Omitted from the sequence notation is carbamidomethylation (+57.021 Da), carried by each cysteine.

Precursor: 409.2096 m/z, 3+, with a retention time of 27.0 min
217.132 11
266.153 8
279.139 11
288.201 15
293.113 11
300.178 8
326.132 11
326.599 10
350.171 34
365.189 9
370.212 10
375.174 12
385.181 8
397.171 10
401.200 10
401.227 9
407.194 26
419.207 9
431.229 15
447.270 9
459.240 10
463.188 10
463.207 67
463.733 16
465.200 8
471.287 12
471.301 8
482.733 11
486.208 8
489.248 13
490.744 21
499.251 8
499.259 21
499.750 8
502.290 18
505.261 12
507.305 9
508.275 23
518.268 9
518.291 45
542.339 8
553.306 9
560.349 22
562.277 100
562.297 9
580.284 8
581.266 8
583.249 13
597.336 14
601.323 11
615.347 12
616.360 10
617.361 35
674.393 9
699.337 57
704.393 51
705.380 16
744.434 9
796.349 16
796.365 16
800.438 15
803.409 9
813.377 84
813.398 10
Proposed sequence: DLAINHVCQR (confidence 99%)
PTMs: only the fixed ones
Chemical formula: C50H84N18O16S
Theoretical neutral mass: 1224.6033 Da
Mass error: +3.0 ppm
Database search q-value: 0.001
Protein: RNA polymerase-associated protein RapA (NEF87_000478, A0ABY6HLL0)
Location: 296-305
Taxon: Candidatus Lokiarchaeum
Peak labels:
350.17  y5 2+
407.19  y6 2+
463.21  y3
463.73  y7 2+
490.74  y8-NH3 2+
499.25  y8 2+
499.75  y8 2+ isotope
562.28  y4
699.34  y5
796.35  y6-NH3
813.38  y6

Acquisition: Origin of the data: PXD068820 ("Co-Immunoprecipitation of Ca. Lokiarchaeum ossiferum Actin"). This sample is of Candidatus Lokiarchaeum ossiferum origin. Conditions of this sample: material: formaldehyde-crosslinked cell lysate; treatment: IgG beads (control); extract: immunoprecipitation, on-bead digest. Enzyme used for proteolysis: trypsin. Acquired on timsTOF HT.